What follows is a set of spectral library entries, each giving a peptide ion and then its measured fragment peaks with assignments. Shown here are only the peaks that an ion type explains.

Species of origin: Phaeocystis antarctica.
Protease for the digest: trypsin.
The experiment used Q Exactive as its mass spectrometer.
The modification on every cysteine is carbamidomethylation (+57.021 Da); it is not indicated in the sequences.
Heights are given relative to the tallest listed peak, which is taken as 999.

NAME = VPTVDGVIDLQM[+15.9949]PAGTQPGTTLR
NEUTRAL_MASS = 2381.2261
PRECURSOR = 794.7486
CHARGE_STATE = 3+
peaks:
169.097 : 123 (PA internal)
169.134 : 121 (a2)
171.113 : 134 (PT-CO internal)
173.128 : 125 (TV-CO internal)
175.119 : 188 (y1)
181.096 : 51 (PT-H2O internal)
183.112 : 59 (TV-H2O internal)
197.128 : 98 (b2)
199.107 : 129 (PT internal)
201.123 : 258 (TV internal)
226.119 : 120 (QP internal)
229.118 : 168 (ID internal)
242.149 : 96 (LQ internal)
272.123 : 49 (VDG internal)
276.101 : 53 (QM[+15.9949] internal)
280.166 : 124 (b3-H2O)
413.202 : 110 (PTVD internal)
512.268 : 47 (b5)
549.799 : 145 (y11++)
569.292 : 62 (b6)
627.349 : 50 (y6-NH3)
644.372 : 689 (y6)
668.355 : 170 (b7)
772.427 : 124 (y7)
781.451 : 59 (b8)
873.472 : 108 (y8)
896.471 : 483 (b9)
930.495 : 340 (y9)
1001.528 : 135 (y10)
1080.576 : 97 (y11-H2O)
1098.591 : 999 (y11)
1137.616 : 55 (b11)
Confidence in the match: confident

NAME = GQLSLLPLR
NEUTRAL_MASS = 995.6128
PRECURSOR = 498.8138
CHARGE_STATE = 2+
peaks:
70.066 : 294 (Imm-P)
84.045 : 97 (Imm-Q-NH3)
86.097 : 999 (Imm-L/I)
101.071 : 54 (Imm-Q)
112.087 : 16 (Imm-R-NH3)
158.092 : 47 (a2)
169.061 : 114 (b2-NH3)
173.128 : 19 (LS-CO internal)
175.119 : 146 (y1)
183.113 : 17 (LS-H2O internal)
183.149 : 16 (LP-CO internal)
186.087 : 229 (b2)
201.123 : 49 (LS internal)
211.145 : 15 (LP internal)
242.148 : 14 (QL internal)
299.171 : 10 (b3)
368.228 : 41 (y3-NH3)
385.256 : 87 (y3)
611.418 : 33 (y5)
698.456 : 115 (y6)
811.537 : 74 (y7)
Confidence in the match: confident

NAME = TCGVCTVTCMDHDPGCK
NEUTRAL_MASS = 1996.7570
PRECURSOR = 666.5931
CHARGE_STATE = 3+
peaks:
147.112 : 168 (y1)
173.128 : 99 (TV-CO internal)
201.123 : 151 (TV internal)
218.059 : 99 (CG internal)
234.091 : 185 (a2)
244.075 : 128 (b2-H2O)
253.093 : 43 (DH internal)
262.085 : 410 (b2)
289.133 : 69 (y2-H2O)
307.143 : 150 (y2)
315.111 : 105 (PGC internal)
317.128 : 137 (CGV internal)
319.106 : 248 (b3)
364.164 : 119 (y3)
390.181 : 77 (a4)
400.164 : 73 (b4-H2O)
418.176 : 74 (b4)
461.217 : 999 (y4)
576.242 : 81 (y5)
713.303 : 99 (y6)
790.804 : 99 (y13++)
1119.402 : 108 (y9)
1220.452 : 171 (y10)
Confidence in the match: confident